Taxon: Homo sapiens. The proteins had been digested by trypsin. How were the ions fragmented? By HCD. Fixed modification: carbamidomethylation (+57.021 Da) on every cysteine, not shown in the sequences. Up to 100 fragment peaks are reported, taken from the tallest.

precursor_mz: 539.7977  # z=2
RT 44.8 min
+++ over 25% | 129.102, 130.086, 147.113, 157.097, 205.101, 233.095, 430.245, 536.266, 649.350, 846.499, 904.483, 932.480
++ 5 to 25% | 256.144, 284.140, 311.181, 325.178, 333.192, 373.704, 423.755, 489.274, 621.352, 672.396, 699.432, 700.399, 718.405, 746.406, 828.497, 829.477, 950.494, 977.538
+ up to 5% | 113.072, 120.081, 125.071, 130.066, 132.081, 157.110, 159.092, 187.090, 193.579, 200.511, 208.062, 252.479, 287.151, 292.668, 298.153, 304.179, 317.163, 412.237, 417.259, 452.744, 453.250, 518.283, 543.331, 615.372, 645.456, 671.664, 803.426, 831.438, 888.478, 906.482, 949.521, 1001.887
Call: TMFRIPWK
Match confidence: almost certain, 99%
Also possible: -
Formula: C52H79N13O10S
Mass error: +1.4 ppm
Share of listed intensity explained: 80%
Precursor neutral mass: 1077.581 Da
Annotation: 147.113 -> y1; 333.192 -> y2; 430.245 -> y3; 543.331 -> y4; 699.432 -> y5; 846.499 -> y6; 423.755 -> y6++; 977.538 -> y7; 489.274 -> y7++; 233.095 -> b2; 536.266 -> b4; 649.350 -> b5; 325.178 -> b5++; 746.406 -> b6; 373.704 -> b6++; 932.480 -> b7; 129.102 -> y1-H2O; 130.086 -> y1-NH3; 412.237 -> y3-H2O; 829.477 -> y6-NH3; 205.101 -> a2; 621.352 -> a5; 718.405 -> a6; 904.483 -> a7; 256.144 -> internal PW-CO; 284.140 -> internal PW; 304.179 -> internal FR; 417.259 -> internal FRI; 120.081 -> F immonium; 159.092 -> W immonium